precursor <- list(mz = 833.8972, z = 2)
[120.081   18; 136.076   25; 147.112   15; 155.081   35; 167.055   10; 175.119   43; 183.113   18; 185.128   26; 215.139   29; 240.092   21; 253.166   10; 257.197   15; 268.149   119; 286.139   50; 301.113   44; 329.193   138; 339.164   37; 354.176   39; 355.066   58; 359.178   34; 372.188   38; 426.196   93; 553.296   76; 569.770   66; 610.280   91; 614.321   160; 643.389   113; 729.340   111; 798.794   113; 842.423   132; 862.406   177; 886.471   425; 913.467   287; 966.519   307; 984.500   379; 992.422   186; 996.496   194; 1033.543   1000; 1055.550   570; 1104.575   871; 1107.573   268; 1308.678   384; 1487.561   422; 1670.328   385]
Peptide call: GDGEGFAFNELQGAVR, probability 90%
Mods: none
Formula: C72H107N21O25
Theoretical neutral mass: 1665.7747 Da
Share of listed intensity explained: 37%
Bonds covered: 6 of 15
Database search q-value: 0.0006
Source protein: Threonine dehydratase (CHLRE_02g073200v5, A0A2K3DZY2)
Protein positions: 607-622
Taxon: Chlamydomonas reinhardtii
Identified fragments:
ion	m/z
y(1)	175.119
y(6)	643.389
y(8)	886.471
y(9)	1033.543
y(10)	1104.575
y(12)	1308.678
F immonium	120.081

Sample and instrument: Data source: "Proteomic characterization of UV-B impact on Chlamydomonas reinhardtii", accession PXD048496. Taxonomy: Chlamydomonas reinhardtii. The study examines how UV-B exposure changes the proteome of the green alga Chlamydomonas reinhardtii, with attention to photoprotection and light-harvesting complex proteins. Cells were exposed to UV-B or kept under a UV-B-blocking filter, both under dim white light, for 16 h, in three biological replicates each. Sample conditions: material: cells, membrane-enriched pellet; treatment: control (UV-B blocked); time: 16 h; medium: High Salt Medium. Proteins were cut into peptides with trypsin. Instrument = Q Exactive HF.